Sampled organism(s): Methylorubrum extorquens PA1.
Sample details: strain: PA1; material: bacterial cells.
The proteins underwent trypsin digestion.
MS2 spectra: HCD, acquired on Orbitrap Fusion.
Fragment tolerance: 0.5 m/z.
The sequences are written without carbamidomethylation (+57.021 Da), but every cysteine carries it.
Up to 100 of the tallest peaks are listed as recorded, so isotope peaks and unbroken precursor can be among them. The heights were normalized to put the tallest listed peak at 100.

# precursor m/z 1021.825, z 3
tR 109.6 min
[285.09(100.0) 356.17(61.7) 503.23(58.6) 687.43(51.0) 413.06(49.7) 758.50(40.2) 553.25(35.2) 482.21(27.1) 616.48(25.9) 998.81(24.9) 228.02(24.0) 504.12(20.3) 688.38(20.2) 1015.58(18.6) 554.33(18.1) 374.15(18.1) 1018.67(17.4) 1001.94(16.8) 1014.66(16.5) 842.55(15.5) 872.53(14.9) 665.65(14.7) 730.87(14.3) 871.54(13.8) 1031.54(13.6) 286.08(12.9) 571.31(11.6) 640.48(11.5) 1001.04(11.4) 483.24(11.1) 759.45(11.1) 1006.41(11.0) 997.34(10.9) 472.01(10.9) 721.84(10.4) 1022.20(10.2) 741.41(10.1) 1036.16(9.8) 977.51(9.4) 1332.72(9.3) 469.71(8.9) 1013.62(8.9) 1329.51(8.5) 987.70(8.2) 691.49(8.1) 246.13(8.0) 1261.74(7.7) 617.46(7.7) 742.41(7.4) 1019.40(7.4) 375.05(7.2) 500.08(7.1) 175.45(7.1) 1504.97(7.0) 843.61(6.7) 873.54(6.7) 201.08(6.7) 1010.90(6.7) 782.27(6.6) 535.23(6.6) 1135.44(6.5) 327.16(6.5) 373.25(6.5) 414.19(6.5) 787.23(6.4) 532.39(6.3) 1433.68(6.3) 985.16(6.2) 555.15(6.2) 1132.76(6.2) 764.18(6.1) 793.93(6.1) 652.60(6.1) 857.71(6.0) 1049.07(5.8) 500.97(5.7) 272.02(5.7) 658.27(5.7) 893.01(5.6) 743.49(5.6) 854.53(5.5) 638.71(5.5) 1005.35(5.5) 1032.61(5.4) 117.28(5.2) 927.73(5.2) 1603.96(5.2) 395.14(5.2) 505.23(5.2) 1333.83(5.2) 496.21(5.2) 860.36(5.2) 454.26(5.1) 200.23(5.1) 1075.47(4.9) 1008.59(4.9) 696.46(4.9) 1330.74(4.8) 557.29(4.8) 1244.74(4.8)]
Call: [+27.9949]-AQGAGSASTTSLDDGIVATAETCLAAIEQAR (very likely, 90%)
Modified residues: formylation on the N-terminus | Formula: C124H207N37O51S | Theoretical neutral mass: 3062.4462 Da | Explained intensity: 58% | Backbone bonds with an ion: 20 of 30 | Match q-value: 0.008 | Neutral mass: 3062.453 Da
Peak labels:
ion	m/z
b2	228.02
y2	246.13
b3	285.09
b4	356.17
y3	374.15
b5-H2O	395.14
b5	413.06
b5 13C	414.19
b6-H2O	482.21
b6-H2O 13C	483.24
b6	500.08
y4	503.23
y4 13C	504.12
b7-H2O	553.25
b7	571.31
y5	616.48
y5 13C	617.46
b8	658.27
y6	687.43
y6 13C	688.38
b16-H2O(2+)	721.84
b16(2+)	730.87
y7-NH3 or b9-H2O	741.41
y7	758.50
y7 13C	759.45
y8-NH3	854.53
b10	860.36
y8	871.54
b20-H2O(2+)	893.01
y9-H2O	1013.62
y9	1031.54
y9 13C	1032.61
y11	1261.74
b15-H2O	1329.51
y12	1332.72
y12 13C	1333.83
y13	1433.68
y15	1603.96